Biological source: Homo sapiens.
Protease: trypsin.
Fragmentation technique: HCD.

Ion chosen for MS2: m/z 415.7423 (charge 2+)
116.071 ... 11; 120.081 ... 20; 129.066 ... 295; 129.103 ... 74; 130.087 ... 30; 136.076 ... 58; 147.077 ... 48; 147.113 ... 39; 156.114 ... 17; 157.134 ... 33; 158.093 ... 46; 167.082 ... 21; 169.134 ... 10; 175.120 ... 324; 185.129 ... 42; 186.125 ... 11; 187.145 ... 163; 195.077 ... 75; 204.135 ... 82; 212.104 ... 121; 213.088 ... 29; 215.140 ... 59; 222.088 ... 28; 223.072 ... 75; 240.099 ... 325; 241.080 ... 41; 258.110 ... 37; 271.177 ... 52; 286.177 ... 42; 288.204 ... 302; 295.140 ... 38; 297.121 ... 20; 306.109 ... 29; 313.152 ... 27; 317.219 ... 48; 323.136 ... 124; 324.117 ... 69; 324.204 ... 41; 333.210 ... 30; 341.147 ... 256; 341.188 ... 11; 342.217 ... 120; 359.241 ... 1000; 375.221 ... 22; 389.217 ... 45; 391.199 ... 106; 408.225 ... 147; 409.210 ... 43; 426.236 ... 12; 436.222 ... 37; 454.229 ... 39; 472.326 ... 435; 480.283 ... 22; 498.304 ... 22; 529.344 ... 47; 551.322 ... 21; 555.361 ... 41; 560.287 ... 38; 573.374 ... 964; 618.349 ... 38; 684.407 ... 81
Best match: EQTLALR
Reliability: confident
Molecular formula: C35H63N11O12
Mass error: +5.1 ppm
From protein: Kinesin-like protein KIF16B (KIF16B, Q96L93)
Organism: Homo sapiens
Measured neutral mass: 829.470 Da
Stretches of unproven order: E1-Q2
Fragment matches: 157.134 (internal LA-CO), 158.093 (y1-NH3), 175.120 (y1), 185.129 (internal LA), 187.145 (internal TL-CO), 215.140 (internal TL), 240.099 (b2-H2O), 241.080 (b2-NH3), 258.110 (b2), 271.177 (y2-NH3), 286.177 (internal TLA), 288.204 (y2), 341.147 (b3-H2O), 342.217 (y3-NH3), 359.241 (y3), 454.229 (b4-H2O), 472.326 (y4), 555.361 (y5-H2O), 573.374 (y5), 684.407 (y6-NH3)